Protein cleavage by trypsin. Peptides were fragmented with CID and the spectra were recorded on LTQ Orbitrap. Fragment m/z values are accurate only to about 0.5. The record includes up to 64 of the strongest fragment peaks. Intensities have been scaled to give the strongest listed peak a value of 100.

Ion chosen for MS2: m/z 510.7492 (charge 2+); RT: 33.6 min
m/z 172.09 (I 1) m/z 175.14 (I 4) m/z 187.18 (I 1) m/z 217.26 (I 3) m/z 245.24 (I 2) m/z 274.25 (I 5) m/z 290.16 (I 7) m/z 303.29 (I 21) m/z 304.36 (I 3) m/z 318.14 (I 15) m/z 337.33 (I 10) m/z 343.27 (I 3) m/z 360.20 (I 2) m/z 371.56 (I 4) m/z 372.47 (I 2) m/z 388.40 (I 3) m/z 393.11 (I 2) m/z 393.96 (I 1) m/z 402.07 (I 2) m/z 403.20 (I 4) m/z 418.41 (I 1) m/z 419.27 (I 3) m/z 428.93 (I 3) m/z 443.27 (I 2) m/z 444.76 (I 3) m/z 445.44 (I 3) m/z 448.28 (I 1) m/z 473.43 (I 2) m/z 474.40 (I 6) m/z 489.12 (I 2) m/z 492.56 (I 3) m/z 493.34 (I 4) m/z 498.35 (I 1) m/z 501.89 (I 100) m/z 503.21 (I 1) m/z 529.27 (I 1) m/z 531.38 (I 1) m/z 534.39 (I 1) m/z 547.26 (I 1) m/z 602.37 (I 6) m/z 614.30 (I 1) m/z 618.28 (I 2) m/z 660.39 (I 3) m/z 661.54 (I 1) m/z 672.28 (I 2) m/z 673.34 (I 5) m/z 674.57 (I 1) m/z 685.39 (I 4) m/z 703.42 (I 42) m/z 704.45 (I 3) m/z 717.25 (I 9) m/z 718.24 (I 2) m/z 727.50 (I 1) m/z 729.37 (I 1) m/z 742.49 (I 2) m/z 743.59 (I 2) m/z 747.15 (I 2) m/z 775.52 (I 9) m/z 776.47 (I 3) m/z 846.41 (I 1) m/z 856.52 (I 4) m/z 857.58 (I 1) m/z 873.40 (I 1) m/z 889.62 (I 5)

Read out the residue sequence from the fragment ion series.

Neutral precursor mass: 1019.484 Da, from m/z 510.7492 at charge 2+.

y series | from C-terminus | start H2O + H+ (19.018):
y1 175.14: +156.12 = R
y2 274.25: +99.11 = V
y3 403.20: +128.95 = E
y4 474.40: +71.20 = A
y5 602.37: +127.97 = K/Q
y6 703.42: +101.05 = T
y7 889.62: +186.20 = W
Remainder from the last y ion to MH+: 130.87 = M

b ions in order from the N-terminus, measured from a proton (1.007):
b2 318.14: +317.13 = tentatively M + W, order unknown
b3 419.27: +101.13 = T

Calculated mass 1019.486 Da; matched peptide MWTQAEVR. The ladders do not distinguish K from Q.

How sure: 0.99
Fragment annotation:
precursor-H2O 2+	501.89
y6	703.42
b2	318.14
a2	290.16
y5	602.37
y4	474.40
y2	274.25
y7	889.62
y6-H2O	685.39
y3	403.20
y1	175.14
y6 isotope	704.45
b3	419.27
y7 2+	445.44